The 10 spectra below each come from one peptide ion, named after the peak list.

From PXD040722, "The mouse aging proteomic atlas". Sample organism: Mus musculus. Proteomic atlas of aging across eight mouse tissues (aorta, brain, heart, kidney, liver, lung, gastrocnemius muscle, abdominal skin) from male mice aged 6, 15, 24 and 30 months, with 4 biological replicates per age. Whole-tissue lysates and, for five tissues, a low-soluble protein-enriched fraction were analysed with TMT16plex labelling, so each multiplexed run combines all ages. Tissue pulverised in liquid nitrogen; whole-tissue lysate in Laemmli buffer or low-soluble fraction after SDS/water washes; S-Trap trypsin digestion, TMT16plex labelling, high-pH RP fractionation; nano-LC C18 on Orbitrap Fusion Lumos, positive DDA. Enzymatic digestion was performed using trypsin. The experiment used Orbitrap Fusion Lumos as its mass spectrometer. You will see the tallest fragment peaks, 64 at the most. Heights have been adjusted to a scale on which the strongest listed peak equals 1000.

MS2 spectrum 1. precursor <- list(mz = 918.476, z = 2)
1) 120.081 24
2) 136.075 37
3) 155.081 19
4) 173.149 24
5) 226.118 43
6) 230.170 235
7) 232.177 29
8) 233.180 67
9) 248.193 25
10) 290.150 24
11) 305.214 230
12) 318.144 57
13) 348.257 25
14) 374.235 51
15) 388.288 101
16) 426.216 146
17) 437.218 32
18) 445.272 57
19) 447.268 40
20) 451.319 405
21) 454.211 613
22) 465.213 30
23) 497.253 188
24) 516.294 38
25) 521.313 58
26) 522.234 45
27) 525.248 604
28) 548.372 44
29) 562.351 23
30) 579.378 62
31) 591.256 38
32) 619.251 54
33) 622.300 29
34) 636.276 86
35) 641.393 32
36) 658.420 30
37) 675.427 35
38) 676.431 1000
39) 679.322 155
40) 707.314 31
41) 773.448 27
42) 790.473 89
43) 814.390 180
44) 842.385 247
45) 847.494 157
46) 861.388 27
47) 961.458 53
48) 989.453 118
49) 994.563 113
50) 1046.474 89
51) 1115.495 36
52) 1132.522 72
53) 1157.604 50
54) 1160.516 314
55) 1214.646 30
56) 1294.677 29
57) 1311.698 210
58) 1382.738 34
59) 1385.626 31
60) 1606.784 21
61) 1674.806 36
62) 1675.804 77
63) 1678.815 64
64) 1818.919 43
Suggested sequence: [+304.2071]-C[+45.9877]APGYFGNPQK[+304.2071]
Match confidence: 90%
Assigned peaks:
ion	m/z
y1	451.319
y2	579.378
y3	676.431
y4	790.473
y5	847.494
y6	994.563
y8	1214.646
y9	1311.698
y10	1382.738
b1	454.211
b2	525.248
b3	622.300
b4	679.322
b5	842.385
b6	989.453
b7	1046.474
b8	1160.516
b10	1385.626
y2-NH3	562.351
y3-H2O	658.420
y4-NH3	773.448
y9-NH3	1294.677
a1	426.216
a2	497.253
a5	814.390
a6	961.458
a8	1132.522
int PG	155.081
int PQ	226.118
int PGY	318.144
int PGYF	465.213
int PGYFG	522.234
int PGYFGN	636.276
F immonium	120.081
Y immonium	136.075
tag ion	305.214

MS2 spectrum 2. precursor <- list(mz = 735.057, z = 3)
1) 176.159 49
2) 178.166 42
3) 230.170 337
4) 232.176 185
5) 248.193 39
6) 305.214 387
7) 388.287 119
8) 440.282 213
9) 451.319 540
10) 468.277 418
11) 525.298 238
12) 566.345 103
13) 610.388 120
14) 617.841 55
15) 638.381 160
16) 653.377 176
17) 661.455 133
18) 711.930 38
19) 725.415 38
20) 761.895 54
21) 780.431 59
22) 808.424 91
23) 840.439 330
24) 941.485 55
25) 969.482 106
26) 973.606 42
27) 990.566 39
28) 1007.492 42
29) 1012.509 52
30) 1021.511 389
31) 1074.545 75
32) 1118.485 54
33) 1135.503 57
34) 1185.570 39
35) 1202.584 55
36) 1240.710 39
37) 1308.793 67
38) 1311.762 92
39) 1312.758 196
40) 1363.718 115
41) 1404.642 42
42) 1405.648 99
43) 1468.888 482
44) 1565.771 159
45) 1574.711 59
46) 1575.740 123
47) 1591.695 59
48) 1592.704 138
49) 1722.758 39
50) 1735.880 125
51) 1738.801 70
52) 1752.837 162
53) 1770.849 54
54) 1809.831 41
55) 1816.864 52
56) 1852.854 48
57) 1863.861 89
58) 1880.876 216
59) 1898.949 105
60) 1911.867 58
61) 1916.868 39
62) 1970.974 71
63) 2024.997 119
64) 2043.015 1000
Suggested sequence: [+304.2071]-YGISDEC[+45.9877]K[+304.2071]SDK[+304.2071]
Match confidence: 90%
Assigned peaks:
ion	m/z
y1	451.319
y2	566.345
y3	653.377
y5(2+)	617.841
y6	1363.718
y8	1565.771
y10	1735.880
b1	468.277
b2	525.298
b3	638.381
b4	725.415
b5	840.439
b6	969.482
b7	1118.485
b10	1752.837
a1	440.282
a3	610.388
a6	941.485
tag ion	305.214

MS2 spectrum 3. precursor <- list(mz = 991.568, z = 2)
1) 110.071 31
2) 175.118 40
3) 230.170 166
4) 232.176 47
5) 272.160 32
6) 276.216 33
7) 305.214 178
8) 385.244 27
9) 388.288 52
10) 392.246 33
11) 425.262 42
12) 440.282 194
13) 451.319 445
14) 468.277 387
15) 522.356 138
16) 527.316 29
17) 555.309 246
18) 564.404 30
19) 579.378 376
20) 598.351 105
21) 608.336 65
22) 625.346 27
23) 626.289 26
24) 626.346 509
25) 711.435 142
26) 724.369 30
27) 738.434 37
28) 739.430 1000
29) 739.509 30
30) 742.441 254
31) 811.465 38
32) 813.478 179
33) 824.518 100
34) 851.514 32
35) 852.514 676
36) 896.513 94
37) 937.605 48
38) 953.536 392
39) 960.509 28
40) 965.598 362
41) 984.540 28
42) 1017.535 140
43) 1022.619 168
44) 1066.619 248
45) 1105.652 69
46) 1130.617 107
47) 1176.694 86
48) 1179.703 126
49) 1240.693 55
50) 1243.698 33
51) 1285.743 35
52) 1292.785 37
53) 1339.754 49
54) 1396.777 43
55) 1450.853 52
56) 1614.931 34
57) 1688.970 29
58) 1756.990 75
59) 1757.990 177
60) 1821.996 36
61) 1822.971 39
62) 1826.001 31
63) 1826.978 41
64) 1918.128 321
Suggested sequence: [TMTpro]-YSALIIGM[Oxidation]AYGAK[TMTpro]
Match confidence: 99%
PTMs: a TMTpro tag on the N-terminus, oxidation on M8 and a TMTpro tag on K13; Elemental formula: C79[13C]14H150N16[15N]4O24S; Cleavages seen: 12 of 12; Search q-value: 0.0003
Assigned peaks:
ion	m/z
y1	451.319
y2	522.356
y3	579.378
y4	742.441
y5	813.478
y6	960.509
y7	1017.535
y8	1130.617
y9	1243.698
b1	468.277
b2	555.309
b3	626.346
b4	739.430
b5	852.514
b6	965.598
b7	1022.619
b9	1240.693
y6-CH4SO	896.513
y7-CH4SO	953.536
y8-CH4SO	1066.619
y9-CH4SO	1179.703
y10-CH4SO	1292.785
y10-NH3	1339.754
y12-CH4SO	1450.853
b3-H2O	608.336
b8-CH4SO	1105.652
b9-CH4SO	1176.694
b11-CH4SO	1396.777
a1	440.282
a2	527.316
a3	598.351
a4	711.435
a5	824.518
a6	937.605
int SAL	272.160
int SALI	385.244
tag ion	305.214

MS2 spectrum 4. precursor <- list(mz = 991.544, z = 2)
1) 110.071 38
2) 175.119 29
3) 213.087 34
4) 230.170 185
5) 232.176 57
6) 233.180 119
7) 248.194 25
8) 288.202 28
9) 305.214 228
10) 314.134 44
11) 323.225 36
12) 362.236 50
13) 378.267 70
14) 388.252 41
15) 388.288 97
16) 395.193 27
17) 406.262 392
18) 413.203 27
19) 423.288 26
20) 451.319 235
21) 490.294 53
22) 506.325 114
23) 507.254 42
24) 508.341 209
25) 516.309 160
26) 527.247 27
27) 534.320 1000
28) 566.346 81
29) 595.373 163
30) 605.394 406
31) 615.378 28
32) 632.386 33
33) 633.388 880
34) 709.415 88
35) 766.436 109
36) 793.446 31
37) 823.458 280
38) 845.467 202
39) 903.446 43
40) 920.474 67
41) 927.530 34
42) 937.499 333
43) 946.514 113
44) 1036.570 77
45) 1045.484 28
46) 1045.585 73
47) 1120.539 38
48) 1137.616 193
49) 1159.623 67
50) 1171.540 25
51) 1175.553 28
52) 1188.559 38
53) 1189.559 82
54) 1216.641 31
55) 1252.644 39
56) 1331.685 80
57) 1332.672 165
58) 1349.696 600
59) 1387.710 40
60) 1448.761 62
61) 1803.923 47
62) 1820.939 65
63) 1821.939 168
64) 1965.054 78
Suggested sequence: [TMTpro]-TQVPDTVNGGNSGK[TMTpro]
Match confidence: 99%
PTMs: a TMTpro tag on the N-terminus and a TMTpro tag on K14; Elemental formula: C71[13C]14H142N20[15N]4O29; Cleavages seen: 13 of 13; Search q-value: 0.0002
Assigned peaks:
ion	m/z
y1	451.319
y2	508.341
y3	595.373
y4	709.415
y5	766.436
y6	823.458
y7	937.499
y8	1036.570
y9	1137.616
y10	1252.644
y11	1349.696
y12	1448.761
b1	406.262
b2	534.320
b3	633.388
b5	845.467
b6	946.514
b7	1045.585
b8	1159.623
b9	1216.641
b11	1387.710
y7-NH3	920.474
y11-H2O	1331.685
y11-NH3	1332.672
b2-H2O	516.309
b3-H2O	615.378
a1	378.267
a2	506.325
a3	605.394
int PD	213.087
int PDT	314.134
int VPDT	413.203
int PDTVN	527.247
tag ion	305.214

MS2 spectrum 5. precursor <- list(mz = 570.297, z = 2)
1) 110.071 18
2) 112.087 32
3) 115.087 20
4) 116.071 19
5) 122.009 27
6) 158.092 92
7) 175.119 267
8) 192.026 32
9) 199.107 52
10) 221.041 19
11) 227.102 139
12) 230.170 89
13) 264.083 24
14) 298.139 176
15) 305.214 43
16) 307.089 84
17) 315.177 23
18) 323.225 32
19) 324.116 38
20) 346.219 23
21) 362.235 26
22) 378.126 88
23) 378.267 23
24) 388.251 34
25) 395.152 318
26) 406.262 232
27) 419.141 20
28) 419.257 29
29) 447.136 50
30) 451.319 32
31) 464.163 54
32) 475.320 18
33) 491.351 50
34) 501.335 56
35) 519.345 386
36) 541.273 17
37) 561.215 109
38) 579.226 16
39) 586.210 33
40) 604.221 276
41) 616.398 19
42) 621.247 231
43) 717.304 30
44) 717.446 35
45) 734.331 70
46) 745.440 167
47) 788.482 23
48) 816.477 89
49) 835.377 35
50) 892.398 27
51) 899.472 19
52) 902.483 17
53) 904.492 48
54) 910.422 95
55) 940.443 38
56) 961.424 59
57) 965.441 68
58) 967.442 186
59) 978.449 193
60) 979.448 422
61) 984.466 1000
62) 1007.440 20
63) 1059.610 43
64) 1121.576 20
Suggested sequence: [+304.2071]-TIPEAC[+45.9877]R
Match confidence: 90%
Assigned peaks:
ion	m/z
y1	175.119
y2	324.116
y3	395.152
y5	621.247
y6	734.331
b1	406.262
b2	519.345
b3	616.398
b4	745.440
b5	816.477
y1-NH3	158.092
y2-NH3	307.089
y3-NH3	378.126
y5-NH3	604.221
y6-NH3	717.304
b2-H2O	501.335
a1	378.267
a2	491.351
a4	717.446
a5	788.482
int PE-CO	199.107
int AC[+45.9877]	221.041
int PE	227.102
int PEA	298.139
int PEAC[+45.9877]	447.136
R-NH3 immonium	112.087
tag ion	305.214

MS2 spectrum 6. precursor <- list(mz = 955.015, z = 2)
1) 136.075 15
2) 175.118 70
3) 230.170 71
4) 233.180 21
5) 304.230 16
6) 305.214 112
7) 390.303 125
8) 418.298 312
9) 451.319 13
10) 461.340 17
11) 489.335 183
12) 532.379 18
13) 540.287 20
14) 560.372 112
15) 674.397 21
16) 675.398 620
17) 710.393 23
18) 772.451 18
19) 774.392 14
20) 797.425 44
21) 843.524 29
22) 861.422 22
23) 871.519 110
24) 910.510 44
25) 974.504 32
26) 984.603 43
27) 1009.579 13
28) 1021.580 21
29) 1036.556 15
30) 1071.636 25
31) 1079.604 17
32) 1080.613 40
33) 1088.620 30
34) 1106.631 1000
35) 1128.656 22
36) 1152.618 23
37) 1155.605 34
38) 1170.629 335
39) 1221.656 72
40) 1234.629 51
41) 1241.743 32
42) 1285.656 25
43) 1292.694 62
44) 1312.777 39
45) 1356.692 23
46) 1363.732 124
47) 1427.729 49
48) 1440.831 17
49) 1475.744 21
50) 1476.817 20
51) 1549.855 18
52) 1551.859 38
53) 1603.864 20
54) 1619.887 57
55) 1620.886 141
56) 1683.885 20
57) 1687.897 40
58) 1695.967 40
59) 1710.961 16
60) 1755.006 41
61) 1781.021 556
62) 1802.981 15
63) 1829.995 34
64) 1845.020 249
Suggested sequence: [TMTpro]-LAADPVLSGLAQM[Oxidation]M[Oxidation]R
Match confidence: 99%
PTMs: a TMTpro tag on the N-terminus, oxidation on M13 and oxidation on M14; Elemental formula: C75[13C]7H142N20[15N]2O25S2; Cleavages seen: 13 of 14; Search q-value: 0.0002
Assigned peaks:
ion	m/z
y1	175.118
y11	1234.629
b1	418.298
b2	489.335
b3	560.372
b4	675.398
b5	772.451
b6	871.519
b7	984.603
b8	1071.636
b9	1128.656
b10	1241.743
b11	1312.777
b12	1440.831
y7-CH4SO	774.392
y8-CH4SO	861.422
y9-CH4SO	974.504
y11-CH4SO	1170.629
y12-CH4SO	1285.656
y13-CH4SO	1356.692
y14-CH4SO	1427.729
a1	390.303
a2	461.340
a3	532.379
a6	843.524
tag ion	305.214

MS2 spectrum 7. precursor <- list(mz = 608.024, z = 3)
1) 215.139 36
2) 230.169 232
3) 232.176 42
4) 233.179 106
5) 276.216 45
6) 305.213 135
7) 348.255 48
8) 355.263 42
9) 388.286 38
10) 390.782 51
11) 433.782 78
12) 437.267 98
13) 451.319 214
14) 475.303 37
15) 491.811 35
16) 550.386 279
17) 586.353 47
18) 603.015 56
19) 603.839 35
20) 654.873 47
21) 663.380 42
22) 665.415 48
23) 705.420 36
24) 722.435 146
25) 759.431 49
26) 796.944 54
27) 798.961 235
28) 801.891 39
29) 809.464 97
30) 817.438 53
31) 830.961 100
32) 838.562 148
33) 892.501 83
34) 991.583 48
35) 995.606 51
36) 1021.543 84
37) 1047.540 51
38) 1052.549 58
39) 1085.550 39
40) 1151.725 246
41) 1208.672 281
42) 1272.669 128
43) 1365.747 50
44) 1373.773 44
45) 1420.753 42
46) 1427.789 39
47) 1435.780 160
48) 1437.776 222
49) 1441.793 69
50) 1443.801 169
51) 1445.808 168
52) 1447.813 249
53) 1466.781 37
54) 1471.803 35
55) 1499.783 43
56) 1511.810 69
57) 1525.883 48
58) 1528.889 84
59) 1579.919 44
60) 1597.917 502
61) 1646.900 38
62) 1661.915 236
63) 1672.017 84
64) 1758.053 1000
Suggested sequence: [TMTpro]-K[TMTpro]EM[Oxidation]SGDVK[TMTpro]
Match confidence: 99%
PTMs: a TMTpro tag on the N-terminus, a TMTpro tag on K1, oxidation on M3 and a TMTpro tag on K8; Elemental formula: C60[13C]21H139N13[15N]6O24S; Cleavages seen: 7 of 7; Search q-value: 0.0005
Assigned peaks:
ion	m/z
y1	451.319
y2	550.386
y3	665.415
y4	722.435
y5	809.464
y7	1085.550
b2(2+)	433.782
b6	1272.669
y6-CH4SO	892.501
y7-CH4SO	1021.543
b6-CH4SO	1208.672
a2	838.562
tag ion	305.213

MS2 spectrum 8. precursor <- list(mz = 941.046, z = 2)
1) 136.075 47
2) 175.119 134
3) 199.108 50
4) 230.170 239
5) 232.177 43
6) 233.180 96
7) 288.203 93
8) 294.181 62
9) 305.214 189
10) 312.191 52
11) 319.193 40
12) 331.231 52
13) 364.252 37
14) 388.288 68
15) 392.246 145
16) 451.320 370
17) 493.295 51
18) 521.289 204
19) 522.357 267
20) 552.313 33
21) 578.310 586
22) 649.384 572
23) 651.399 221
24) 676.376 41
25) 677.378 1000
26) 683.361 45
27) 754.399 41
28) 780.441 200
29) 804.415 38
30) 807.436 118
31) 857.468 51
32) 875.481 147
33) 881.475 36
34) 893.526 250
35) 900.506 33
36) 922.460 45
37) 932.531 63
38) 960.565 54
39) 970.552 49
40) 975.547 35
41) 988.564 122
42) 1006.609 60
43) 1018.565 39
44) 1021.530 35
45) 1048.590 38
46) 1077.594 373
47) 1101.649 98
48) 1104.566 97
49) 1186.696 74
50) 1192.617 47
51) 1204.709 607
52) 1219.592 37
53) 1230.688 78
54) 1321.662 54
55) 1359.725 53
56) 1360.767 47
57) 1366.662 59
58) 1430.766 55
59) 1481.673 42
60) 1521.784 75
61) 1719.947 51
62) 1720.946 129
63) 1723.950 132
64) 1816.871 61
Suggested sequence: [TMTpro]-SEGVPTILEEAK[TMTpro]
Match confidence: 99%
PTMs: a TMTpro tag on the N-terminus and a TMTpro tag on K12; Elemental formula: C71[13C]14H143N15[15N]4O27; Cleavages seen: 10 of 11; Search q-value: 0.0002
Assigned peaks:
ion	m/z
y1	451.320
y2	522.357
y3	651.399
y4	780.441
y5	893.526
y6	1006.609
y8	1204.709
b1	392.246
b2	521.289
b3	578.310
b4	677.378
b6	875.481
b7	988.564
b8	1101.649
b9	1230.688
b10	1359.725
b11	1430.766
y8-H2O	1186.696
b6-H2O	857.468
b7-H2O	970.552
a1	364.252
a2	493.295
a4	649.384
a7	960.565
prec-NH3(2+)	932.531
int PT	199.108
int PTI-H2O	294.181
int PTI	312.191
int PTILEE	683.361
tag ion	305.214

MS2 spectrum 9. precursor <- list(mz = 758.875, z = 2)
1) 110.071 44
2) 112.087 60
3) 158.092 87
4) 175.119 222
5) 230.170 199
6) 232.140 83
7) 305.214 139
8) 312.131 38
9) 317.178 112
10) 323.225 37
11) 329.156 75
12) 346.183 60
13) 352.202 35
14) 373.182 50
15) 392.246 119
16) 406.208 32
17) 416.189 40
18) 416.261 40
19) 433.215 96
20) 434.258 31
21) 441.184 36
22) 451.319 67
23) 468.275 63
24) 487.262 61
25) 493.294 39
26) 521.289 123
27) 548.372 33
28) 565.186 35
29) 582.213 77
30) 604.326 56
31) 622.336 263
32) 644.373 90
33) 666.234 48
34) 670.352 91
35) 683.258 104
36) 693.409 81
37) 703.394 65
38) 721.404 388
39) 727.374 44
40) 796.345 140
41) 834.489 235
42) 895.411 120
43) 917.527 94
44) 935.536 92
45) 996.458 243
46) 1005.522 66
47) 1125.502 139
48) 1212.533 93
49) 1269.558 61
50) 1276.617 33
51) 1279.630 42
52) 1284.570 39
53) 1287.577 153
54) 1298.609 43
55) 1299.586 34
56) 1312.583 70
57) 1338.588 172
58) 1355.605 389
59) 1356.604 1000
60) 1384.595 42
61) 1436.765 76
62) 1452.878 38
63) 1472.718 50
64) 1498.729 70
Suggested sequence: [+304.2071]-SETVLTC[+45.9877]SNGR
Match confidence: 90%
Assigned peaks:
ion	m/z
y1	175.119
y2	232.140
y3	346.183
y4	433.215
y5	582.213
y6	683.258
y7	796.345
y8	895.411
y9	996.458
y10	1125.502
b1	392.246
b2	521.289
b3	622.336
b4	721.404
b5	834.489
b6	935.536
y1-NH3	158.092
y3-NH3	329.156
y4-NH3	416.189
y5-NH3	565.186
y6-NH3	666.234
b3-H2O	604.326
b4-H2O	703.394
b6-H2O	917.527
a2	493.294
a4	693.409
R-NH3 immonium	112.087
tag ion	305.214

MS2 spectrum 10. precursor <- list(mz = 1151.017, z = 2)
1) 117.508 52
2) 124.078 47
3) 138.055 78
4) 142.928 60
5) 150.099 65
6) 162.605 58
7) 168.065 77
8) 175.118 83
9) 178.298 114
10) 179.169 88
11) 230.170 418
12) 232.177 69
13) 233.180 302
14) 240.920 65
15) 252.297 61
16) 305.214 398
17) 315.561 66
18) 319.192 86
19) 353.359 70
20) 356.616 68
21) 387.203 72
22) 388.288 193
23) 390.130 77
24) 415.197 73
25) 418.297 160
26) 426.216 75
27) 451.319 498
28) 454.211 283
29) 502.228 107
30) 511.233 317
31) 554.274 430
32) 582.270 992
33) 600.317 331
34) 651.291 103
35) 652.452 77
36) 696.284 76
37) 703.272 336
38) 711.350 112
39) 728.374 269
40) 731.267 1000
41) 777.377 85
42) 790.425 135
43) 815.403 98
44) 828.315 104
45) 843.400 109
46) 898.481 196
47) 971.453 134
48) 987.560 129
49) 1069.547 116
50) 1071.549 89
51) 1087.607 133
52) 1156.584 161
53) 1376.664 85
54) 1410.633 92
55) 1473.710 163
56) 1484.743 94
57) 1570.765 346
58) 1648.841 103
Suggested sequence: [+304.2071]-C[+45.9877]GAC[+45.9877]PPGYSGNGIQC[+45.9877]K[+304.2071]
Match confidence: 90%
Assigned peaks:
ion	m/z
y1	451.319
y2	600.317
y3	728.374
y5	898.481
y7	1069.547
y8	1156.584
y10	1376.664
y11	1473.710
y12	1570.765
b1	454.211
b2	511.233
b3	582.270
b4	731.267
b5	828.315
y3-NH3	711.350
y12-NH3(2+)	777.377
a1	426.216
a3	554.274
a4	703.272
int PPGY	415.197
int PPGYS	502.228
tag ion	305.214